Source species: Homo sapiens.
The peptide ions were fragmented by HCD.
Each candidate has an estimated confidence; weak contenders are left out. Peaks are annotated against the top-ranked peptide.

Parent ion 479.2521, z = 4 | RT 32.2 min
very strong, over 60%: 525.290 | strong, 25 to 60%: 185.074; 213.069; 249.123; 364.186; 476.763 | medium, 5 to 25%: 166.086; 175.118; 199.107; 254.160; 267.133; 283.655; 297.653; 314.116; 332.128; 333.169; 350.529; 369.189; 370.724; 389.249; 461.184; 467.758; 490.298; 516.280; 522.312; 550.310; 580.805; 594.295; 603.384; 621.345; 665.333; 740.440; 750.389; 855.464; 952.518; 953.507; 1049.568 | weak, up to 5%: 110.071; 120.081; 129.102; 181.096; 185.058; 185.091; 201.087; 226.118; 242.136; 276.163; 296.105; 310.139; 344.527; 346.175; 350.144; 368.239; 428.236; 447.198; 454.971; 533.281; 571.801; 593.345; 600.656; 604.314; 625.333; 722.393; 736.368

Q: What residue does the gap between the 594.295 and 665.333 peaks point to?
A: Difference 71.038, in line with alanine (A) (residue mass 71.037).

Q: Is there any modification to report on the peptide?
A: No.

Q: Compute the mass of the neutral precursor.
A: 1912.979 Da [(m/z − 1.00728) × 4].

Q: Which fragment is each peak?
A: 175.118 is y1, 276.163 is y2, 389.249 is y3, 490.298 is y4, 603.384 is y5, 740.440 is y6, 370.724 is y6^2+, 855.464 is y7, 428.236 is y7^2+, 952.518 is y8, 476.763 is y8^2+, 1049.568 is y9, 525.290 is y9^2+, 350.529 is y9^3+, 625.333 is y11^2+, 369.189 is b3, 594.295 is b5, 297.653 is b5^2+, 665.333 is b6, 333.169 is b6^2+, 736.368 is b7, 467.758 is y8-H2O^2+, 516.280 is y9-H2O^2+, 580.805 is y10-H2O^2+, 185.091 is a2, 201.087 is int(AE), 226.118 is int(PQ), 254.160 is int(PR), 310.139 is int(PPD), 350.144 is int(PDH), 447.198 is int(PPDH), 550.310 is int(PRPQA), 621.345 is int(PRPQAA), 110.071 is H immonium

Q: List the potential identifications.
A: DPRPQAAEPPDHLTITR (confidence 99%)

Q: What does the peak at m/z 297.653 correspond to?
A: Assignment for m/z 297.653: b5^2+, i.e. the first 5 residues (DPRPQ), charge 2+.

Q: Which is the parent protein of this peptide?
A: Centrosomal protein of 170 kDa (CEP170, Q5SW79), residues 1386 to 1402 (not unique: other genes encoding it, 1).

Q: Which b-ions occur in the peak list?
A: b3, b5, b6 and b7.

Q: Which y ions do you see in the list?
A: y1, y2, y3, y4, y5, y6, y7, y8, y9 and y11.